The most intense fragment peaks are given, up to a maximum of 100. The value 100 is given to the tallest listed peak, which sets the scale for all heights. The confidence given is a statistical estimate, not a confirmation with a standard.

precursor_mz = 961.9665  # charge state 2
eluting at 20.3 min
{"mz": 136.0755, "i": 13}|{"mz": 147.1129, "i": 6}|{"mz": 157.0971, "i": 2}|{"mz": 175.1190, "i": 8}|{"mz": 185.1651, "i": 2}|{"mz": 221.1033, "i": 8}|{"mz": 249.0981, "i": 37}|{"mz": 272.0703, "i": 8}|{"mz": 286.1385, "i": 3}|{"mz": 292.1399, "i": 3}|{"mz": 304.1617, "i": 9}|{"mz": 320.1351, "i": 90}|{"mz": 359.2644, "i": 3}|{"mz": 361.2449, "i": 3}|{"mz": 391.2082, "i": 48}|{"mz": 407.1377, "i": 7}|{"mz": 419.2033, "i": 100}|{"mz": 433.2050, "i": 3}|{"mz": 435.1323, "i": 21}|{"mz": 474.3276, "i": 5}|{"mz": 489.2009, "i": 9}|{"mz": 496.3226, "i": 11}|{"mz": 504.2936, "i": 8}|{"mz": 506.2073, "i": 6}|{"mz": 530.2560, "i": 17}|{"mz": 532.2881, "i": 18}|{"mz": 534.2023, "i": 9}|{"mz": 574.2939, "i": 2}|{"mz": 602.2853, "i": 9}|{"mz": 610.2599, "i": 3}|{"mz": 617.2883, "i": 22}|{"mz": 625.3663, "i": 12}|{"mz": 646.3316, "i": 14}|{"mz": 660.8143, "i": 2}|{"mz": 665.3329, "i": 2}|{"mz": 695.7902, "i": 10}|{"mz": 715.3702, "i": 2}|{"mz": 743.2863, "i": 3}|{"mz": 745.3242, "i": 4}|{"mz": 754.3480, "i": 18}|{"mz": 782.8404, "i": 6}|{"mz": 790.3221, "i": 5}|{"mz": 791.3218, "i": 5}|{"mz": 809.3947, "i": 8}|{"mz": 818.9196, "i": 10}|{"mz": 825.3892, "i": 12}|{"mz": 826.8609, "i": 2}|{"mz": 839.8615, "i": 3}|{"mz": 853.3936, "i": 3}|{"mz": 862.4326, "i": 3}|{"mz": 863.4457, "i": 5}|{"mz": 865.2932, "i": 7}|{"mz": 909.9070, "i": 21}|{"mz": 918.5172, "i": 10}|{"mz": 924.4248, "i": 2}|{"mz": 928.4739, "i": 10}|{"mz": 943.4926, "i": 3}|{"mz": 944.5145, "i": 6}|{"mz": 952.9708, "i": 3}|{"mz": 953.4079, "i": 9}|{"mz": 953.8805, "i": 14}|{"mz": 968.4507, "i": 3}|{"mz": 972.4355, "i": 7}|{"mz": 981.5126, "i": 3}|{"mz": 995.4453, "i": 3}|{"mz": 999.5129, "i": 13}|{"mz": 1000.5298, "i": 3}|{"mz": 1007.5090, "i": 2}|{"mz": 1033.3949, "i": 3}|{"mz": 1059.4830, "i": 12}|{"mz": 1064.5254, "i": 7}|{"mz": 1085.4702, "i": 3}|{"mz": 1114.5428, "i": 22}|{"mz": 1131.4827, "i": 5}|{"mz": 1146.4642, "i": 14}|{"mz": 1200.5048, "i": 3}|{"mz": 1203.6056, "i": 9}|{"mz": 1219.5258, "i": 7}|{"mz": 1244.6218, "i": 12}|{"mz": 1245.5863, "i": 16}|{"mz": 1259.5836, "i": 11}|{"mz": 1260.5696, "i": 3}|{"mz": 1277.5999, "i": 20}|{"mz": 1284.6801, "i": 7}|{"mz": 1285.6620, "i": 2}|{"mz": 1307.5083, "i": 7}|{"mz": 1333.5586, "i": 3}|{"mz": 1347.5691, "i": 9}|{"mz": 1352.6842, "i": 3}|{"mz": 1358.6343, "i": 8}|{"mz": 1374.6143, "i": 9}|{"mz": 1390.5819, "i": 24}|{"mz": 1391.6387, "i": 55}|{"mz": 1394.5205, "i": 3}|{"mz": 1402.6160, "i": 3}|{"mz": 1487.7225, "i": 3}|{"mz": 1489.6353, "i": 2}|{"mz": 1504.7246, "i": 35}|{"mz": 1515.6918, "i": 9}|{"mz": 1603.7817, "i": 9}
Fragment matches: {"b4": 419.20, "b3": 320.14, "y12": 1391.64, "a4": 391.21, "b2": 249.10, "y13": 1504.72, "y10": 1114.54, "y11": 1277.60, "b5": 532.29, "b6": 646.33, "immonium Y": 136.08, "y9": 999.51, "y5": 625.37, "y11-H2O": 1259.58, "y4": 496.32, "y8": 928.47, "y14": 1603.78, "y12-NH3": 1374.61, "b7": 809.39, "a5": 504.29, "a2": 221.10, "b14 2+": 782.84, "y1": 147.11, "parent-H2O 2+": 952.97, "y11-NH3": 1260.57, "a3": 292.14, "y3": 359.26, "b8": 924.42}
Candidate: (pyro)-QHAVINYDASTDEHLVK
Confidence: very high
Modifications: cyclisation to pyroglutamate on the N-terminus | Elemental formula: C84H127N23O29 | Bonds covered: 12 of 16 | Protein: Centrosomal protein of 170 kDa (CEP170, Q5SW79) | Location: 42-58 | Order not fixed by the main ion series: Q1-H2, S10-D12, L15-V16

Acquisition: The material is from Homo sapiens. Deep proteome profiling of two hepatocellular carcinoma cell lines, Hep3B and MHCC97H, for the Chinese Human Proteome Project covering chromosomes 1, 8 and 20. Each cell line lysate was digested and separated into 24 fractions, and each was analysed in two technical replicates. Method used for fragmentation: HCD.